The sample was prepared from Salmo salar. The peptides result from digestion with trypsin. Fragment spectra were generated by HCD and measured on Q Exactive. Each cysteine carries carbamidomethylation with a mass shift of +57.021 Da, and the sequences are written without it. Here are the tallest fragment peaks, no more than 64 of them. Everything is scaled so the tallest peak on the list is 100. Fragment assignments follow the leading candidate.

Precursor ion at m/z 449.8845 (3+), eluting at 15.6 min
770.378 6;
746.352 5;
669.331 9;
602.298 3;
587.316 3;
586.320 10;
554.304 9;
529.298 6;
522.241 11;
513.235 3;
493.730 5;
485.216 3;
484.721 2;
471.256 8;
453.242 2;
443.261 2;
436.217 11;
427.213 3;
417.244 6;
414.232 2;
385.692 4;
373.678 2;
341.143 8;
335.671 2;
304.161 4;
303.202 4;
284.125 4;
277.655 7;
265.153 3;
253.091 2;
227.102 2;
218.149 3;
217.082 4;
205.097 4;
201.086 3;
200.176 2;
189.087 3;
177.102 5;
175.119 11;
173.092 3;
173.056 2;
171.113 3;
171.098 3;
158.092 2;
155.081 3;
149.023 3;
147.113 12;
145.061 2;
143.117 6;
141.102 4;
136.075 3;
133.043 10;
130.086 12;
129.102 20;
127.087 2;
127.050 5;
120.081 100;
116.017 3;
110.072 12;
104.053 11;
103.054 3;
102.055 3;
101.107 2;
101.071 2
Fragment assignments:
- y1 +K, 147.113
- y3 +GV, 303.202
- y5 +PE, 529.298
- y5^2, 265.153
- y6 +G, 586.320
- y7 +C, 746.352
- y7^2, 373.678
- b4, 414.232
- b5 +G, 471.256
- b6 +M, 602.298
- y1-H2O, 129.102
- y1-NH3, 130.086
- b5-H2O, 453.242
- a1, 101.107
- a2, 200.176
- a5, 443.261
- GPE internal, 284.125
- GPEG internal, 341.143
- immonium E, 102.055
- immonium M, 104.053
- immonium C(cam), 133.043
Leading candidate: KVDAGMCGPEGVK 0.99
Mods: only the fixed ones
Backbone bonds with an ion: 7 of 12
From protein: Hemopexin (hpxa, A0A1S3PQV6)
Protein positions: 399-411
Neutral mass: 1346.632 Da